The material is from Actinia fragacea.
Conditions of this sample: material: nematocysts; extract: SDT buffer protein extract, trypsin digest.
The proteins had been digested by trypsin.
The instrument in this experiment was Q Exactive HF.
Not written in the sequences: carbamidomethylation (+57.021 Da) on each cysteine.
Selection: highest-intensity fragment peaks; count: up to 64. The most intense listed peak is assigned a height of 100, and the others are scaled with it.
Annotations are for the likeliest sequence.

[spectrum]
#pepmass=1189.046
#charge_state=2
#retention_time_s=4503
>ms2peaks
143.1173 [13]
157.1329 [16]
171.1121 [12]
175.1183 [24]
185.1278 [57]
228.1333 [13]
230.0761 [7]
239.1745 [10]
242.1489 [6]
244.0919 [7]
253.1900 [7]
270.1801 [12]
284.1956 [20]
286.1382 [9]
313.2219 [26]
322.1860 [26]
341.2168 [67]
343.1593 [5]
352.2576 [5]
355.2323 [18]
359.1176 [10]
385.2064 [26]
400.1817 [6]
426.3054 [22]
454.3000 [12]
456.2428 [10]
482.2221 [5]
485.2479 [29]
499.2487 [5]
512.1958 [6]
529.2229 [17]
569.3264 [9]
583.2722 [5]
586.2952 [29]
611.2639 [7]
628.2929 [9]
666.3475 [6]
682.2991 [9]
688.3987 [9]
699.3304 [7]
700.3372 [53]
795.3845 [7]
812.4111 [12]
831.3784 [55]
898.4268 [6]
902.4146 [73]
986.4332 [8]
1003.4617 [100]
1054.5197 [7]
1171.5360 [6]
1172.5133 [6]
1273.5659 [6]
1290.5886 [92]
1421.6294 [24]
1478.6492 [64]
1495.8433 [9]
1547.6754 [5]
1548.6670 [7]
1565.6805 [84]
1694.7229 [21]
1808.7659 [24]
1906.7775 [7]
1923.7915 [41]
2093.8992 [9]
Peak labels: 143.1173: int. AV-CO; 157.1329: a2; 171.1121: int. AV; 175.1183: y1; 185.1278: b2; 228.1333: int. AVG; 230.0761: int. DN; 244.0919: int. NE; 270.1801: int. VGI; 284.1956: b3; 286.1382: int. GID; 313.2219: a4; 322.1860: y2; 341.2168: b4; 343.1593: int. IDN; 359.1176: int. DNE; 385.2064: int. VGID; 400.1817: int. GIDN; 426.3054: a5; 454.3000: b5; 485.2479: y3; 569.3264: b6; 586.2952: y4; 666.3475: b7-NH3; 700.3372: y5; 795.3845: b8-NH3; 812.4111: b8; 831.3784: y6; 902.4146: y7; 986.4332: y8-NH3; 1003.4617: y8; 1172.5133: y9-NH3; 1273.5659: y10-NH3; 1290.5886: y10; 1421.6294: y11; 1478.6492: y12; 1547.6754: y13-H2O; 1548.6670: y13-NH3; 1565.6805: y13; 1694.7229: y14; 1808.7659: y15; 1906.7775: y16-NH3; 1923.7915: y16; 2093.8992: y18
Proposed peptide: IAVGIDNESGMTWTAMNTYFR
Probability: 0.99
Calculated monoisotopic mass: 2376.0879 Da
Share of listed intensity explained: 88%
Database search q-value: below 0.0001
From protein: Cytolysin tenebrosin-B (P30834)
Measured neutral mass: 2376.077 Da